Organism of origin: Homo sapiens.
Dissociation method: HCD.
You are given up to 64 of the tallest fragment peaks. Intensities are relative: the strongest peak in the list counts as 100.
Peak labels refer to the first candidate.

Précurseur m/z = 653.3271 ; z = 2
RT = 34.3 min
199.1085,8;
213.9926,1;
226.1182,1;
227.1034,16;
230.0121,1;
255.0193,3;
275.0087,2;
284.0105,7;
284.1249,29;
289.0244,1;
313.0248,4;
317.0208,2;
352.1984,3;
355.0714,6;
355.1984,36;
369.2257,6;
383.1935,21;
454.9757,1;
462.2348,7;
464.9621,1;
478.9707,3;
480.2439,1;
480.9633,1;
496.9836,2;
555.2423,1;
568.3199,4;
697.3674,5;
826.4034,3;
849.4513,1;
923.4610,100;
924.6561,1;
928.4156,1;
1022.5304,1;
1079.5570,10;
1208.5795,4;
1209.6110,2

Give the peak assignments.
199.1085 is a(2) | 226.1182 is internal-QP | 227.1034 is b(2) | 284.1249 is b(3) | 352.1984 is y(3)-17 | 355.1984 is a(4) | 369.2257 is y(3) | 383.1935 is b(4) | 462.2348 is y(8)^2+ | 480.2439 is b(5) | 555.2423 is internal-PEEAQ | 568.3199 is y(5) | 697.3674 is y(6) | 826.4034 is y(7) | 923.4610 is y(8) | 1022.5304 is y(9) | 1079.5570 is y(10)

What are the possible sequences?
#1 PEGVPEEAQPPR, firm, 99%

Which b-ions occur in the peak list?
b2, b3, b4 and b5.

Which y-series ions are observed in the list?
y3, y5, y6, y7, y8, y9 and y10.

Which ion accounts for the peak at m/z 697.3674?
The signal at m/z 697.3674 corresponds to y(6), namely the last 6 residues (EAQPPR), charge 1+.

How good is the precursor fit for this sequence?
theoretical_mz=653.3253; error=+2.7 ppm.